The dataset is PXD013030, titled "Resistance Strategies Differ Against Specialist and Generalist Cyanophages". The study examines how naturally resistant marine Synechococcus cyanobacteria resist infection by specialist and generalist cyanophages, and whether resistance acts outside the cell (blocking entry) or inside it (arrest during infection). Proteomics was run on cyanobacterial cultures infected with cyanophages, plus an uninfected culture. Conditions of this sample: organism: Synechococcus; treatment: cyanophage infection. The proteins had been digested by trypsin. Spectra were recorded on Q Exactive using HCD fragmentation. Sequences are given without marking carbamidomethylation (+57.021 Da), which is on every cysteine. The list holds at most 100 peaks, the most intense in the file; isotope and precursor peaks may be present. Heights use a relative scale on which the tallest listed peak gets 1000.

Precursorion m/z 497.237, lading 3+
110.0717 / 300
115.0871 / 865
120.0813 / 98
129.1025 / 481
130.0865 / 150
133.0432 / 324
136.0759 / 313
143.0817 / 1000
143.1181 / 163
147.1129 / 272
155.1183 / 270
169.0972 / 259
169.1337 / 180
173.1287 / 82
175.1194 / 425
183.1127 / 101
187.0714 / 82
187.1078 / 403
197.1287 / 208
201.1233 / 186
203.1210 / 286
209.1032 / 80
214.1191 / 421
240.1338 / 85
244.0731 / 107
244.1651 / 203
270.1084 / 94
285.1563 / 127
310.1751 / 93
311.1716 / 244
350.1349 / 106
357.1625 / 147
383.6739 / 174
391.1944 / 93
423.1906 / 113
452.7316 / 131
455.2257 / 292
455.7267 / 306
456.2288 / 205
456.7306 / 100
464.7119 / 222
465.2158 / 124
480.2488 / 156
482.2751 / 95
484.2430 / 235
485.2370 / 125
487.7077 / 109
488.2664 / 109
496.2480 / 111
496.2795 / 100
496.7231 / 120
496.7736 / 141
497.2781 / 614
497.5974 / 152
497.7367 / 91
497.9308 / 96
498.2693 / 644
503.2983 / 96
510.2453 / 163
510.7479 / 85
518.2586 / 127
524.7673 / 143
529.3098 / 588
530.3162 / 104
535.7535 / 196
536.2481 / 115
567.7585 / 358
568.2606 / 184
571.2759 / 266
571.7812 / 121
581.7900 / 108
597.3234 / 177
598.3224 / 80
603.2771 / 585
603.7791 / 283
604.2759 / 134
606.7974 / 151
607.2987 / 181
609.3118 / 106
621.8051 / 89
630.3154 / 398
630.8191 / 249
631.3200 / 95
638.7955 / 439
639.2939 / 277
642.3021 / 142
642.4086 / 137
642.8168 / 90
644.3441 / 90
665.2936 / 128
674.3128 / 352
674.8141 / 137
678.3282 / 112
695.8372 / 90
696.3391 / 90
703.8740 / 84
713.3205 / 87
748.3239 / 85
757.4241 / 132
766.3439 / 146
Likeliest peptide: AAAAADDM(+15.99)DLPKER
Est. probability: 99%
Monoisotopic mass: 1488.6879 Da
Precursor neutral mass: 1488.689 Da
Order not shown by the fragments: D9-L10, P11-E13
Annotated peaks: 175.1194 (y1+ +R), 529.3098 (y4+ +PKE), 757.4241 (y6+ +DL), 452.7316 (y7++ +M(+15.99)), 510.2453 (y8++ +D), 567.7585 (y9++ +D), 603.2771 (y10++ +A), 638.7955 (y11++ +A), 674.3128 (y12++ +A), 143.0817 (b2+ +AA), 214.1191 (b3+ +A), 285.1563 (b4+ +A), 571.2759 (y10-CH4SO++), 606.7974 (y11-CH4SO++), 115.0871 (a2+), 510.7479 (y8++ isotope), 530.3162 (y4+ isotope), 568.2606 (y9++ isotope), 571.7812 (y10-CH4SO++ isotope), 603.7791 (y10++ isotope), 604.2759 (y10++ 2nd isotope), 607.2987 (y11-CH4SO++ isotope), 639.2939 (y11++ isotope), 674.8141 (y12++ isotope)